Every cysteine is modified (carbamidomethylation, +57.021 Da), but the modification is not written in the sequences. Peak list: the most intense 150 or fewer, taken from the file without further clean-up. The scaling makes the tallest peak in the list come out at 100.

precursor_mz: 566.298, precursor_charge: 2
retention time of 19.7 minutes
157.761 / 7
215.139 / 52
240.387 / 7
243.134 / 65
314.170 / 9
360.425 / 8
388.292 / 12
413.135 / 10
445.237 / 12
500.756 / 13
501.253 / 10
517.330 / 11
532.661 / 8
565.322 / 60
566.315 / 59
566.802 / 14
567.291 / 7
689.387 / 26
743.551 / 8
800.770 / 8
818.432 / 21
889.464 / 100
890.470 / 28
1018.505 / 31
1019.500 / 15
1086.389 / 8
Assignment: IEAEGDEKLK (firm)
Modifications: none
Elemental formula: C48H82N12O19
Share of listed intensity explained: 66%
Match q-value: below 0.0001
Protein's organism: Aquifex aeolicus
Observed mass: 1130.581 Da
Order not shown by the fragments: G5-D6, K8-K10
Assigned peaks:
ion	m/z
y3	388.292
y4	517.330
y6	689.387
y7	818.432
y8	889.464
y8^2	445.237
y9	1018.505
b2	243.134
b3	314.170
y9-H2O^2	500.756
a2	215.139
y9-H2O^2 13C	501.253
y8 13C	890.470
y9 13C	1019.500

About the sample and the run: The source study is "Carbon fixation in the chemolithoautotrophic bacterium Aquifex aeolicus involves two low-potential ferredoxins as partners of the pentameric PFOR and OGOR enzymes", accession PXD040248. In terms of species, the sample is from Aquifex aeolicus. The sample: strain: VF5; material: cells; medium: SME mineral medium with H2/CO2 and thiosulfate; time: late exponential phase; extract: soluble fraction. The protease here was trypsin. The measurements used Q Exactive as the mass spectrometer and HCD for fragmentation.